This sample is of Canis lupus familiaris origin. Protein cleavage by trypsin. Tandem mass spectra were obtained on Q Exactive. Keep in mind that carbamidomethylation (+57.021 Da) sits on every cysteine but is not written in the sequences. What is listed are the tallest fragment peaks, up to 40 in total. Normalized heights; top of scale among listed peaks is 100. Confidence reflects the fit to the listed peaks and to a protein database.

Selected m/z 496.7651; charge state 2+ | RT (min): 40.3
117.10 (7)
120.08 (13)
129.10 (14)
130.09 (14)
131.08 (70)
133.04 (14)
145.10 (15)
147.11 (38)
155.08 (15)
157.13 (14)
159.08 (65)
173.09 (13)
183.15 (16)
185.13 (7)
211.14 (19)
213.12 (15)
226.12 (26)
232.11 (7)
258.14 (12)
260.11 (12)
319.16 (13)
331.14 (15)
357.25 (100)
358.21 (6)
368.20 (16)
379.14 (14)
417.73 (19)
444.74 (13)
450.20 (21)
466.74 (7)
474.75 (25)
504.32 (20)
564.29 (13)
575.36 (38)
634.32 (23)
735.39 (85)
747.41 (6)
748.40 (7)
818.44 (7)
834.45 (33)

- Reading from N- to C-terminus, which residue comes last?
  Residue: lysine (K).

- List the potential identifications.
  SAVCAFPIK
How sure: 99%

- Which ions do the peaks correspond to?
  y1 at 147.11, y3 at 357.25, y4 at 504.32, y5 at 575.36, y6 at 735.39, y6 2+ at 368.20, y7 at 834.45, y7 2+ at 417.73, b2 at 159.08, b3 at 258.14, y1-H2O at 129.10, y1-NH3 at 130.09, y8-NH3 2+ at 444.74, a2 at 131.08, internal-PI-CO at 183.15, internal-PI at 211.14, internal-VC-CO at 232.11, internal-VC at 260.11, internal-AVC at 331.14, internal-FPI at 358.21, internal-CAF at 379.14, imm F at 120.08, imm C(cam) at 133.04

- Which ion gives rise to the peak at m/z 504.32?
  At m/z 504.32: y4, corresponding to the last 4 residues (FPIK), charge 1+.